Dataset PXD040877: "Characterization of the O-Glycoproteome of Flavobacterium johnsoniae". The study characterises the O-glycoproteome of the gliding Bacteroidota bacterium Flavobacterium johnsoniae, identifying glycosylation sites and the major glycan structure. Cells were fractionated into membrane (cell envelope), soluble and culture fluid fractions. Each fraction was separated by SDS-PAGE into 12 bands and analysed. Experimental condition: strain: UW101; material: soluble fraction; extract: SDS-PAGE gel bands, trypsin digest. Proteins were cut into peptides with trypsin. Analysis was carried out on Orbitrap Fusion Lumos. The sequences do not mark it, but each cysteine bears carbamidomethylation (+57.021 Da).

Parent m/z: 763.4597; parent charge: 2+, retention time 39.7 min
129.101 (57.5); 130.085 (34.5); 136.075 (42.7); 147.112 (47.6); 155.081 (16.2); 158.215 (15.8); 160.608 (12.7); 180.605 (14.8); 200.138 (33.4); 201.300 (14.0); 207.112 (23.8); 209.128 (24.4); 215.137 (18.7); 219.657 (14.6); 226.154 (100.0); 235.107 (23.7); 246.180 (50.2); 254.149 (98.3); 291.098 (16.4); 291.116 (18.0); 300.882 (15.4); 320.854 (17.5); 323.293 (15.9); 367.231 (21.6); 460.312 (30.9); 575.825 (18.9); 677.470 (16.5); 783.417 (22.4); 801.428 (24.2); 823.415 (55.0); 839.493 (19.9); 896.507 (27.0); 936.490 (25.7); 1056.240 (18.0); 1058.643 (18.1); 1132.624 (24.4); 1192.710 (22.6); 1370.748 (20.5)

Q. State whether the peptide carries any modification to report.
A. Yes, list an acetaldehyde adduct on the N-terminus.

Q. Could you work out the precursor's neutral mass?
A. The m/z less the proton mass (1.00728), all multiplied by 2, is 1524.905 Da.

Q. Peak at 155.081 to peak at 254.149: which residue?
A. A residue mass of 99.068, that of valine (V), matches the observed gap of 99.068.

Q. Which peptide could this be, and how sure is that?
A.
* (+26)-QVLTKEDIITIVK (0.90)

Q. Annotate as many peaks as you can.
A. y1-H2O = 129.101, y1-NH3 = 130.085, y1 = 147.112, b1 = 155.081, internal LT = 215.137, a2 = 226.154, y2 = 246.180, b2 = 254.149, b3 = 367.231, y4 = 460.312, b10-NH3^2 = 575.825, b7-NH3 = 823.415, b8-NH3 = 936.490, y9 = 1058.643

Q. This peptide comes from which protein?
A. DNA-directed RNA polymerase subunit beta (rpoB, A5FIJ3), residues 378 to 390.

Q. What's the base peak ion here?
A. The peak at m/z 226.154 is a2: the first 2 residues (QV), charge 1+, minus CO.